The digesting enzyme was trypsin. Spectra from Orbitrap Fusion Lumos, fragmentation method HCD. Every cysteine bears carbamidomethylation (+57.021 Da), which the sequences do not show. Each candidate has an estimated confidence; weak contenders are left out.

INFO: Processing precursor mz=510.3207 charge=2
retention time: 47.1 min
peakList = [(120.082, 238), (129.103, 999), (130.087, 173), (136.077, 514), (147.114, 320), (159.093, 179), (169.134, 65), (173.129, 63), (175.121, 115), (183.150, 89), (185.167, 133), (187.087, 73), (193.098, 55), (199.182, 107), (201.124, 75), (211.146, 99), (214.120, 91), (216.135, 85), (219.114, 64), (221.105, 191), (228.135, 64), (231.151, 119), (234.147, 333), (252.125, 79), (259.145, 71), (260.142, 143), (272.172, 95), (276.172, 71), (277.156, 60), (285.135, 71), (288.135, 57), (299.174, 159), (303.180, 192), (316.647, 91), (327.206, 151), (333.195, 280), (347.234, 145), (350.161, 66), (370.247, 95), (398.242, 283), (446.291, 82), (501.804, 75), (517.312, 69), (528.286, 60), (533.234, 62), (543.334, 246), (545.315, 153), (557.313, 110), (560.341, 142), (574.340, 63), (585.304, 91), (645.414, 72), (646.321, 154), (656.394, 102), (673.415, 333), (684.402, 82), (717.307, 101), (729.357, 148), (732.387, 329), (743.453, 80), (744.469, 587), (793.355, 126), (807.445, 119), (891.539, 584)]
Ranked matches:
1) KFAINVISK - 0.99
Modified residues: none; Theoretical neutral mass: 1018.6175 Da; Precursor mass error: +9.1 ppm; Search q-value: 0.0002; Measured neutral mass: 1018.627 Da; Residues the ladder does not order: A3-I4
Annotation: 120.082 imm. F, 129.103 y1-H2O, 130.087 y1-NH3, 147.114 y1, 216.135 y2-H2O, 234.147 y2, 259.145 b2-NH3, 276.172 b2, 299.174 internal AIN, 327.206 internal INV, 347.234 y3, 398.242 internal AINV, 501.804 precursor-NH3²⁺, 557.313 b5-NH3, 560.341 y5, 574.340 b5, 645.414 a6, 673.415 b6, 744.469 y7, 891.539 y8